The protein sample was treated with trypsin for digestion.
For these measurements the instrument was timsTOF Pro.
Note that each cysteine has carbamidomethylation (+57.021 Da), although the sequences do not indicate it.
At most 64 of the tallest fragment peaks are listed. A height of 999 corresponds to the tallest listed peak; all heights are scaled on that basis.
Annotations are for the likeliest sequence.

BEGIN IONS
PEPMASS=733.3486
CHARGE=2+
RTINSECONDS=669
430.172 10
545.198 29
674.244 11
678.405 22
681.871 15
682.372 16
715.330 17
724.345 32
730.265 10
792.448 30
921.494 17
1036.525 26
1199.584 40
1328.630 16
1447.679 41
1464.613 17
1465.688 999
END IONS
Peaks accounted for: 430.172: b3, 545.198: b4, 674.244: b5, 678.405: y6, 724.345: precursor-H2O 2+, 792.448: y8, 921.494: y9, 1036.525: y10, 1199.584: y11, 1328.630: y12, 1465.688: precursor
Peptide call: HEYDEGGPGIVHR
Reliability: near certain
Not ruled out: -
Modifications: none
Calculated mass: 1464.6746 Da
Bonds covered: 6 of 12
Precursor neutral mass: 1464.683 Da
Order taken from the database: P8-R13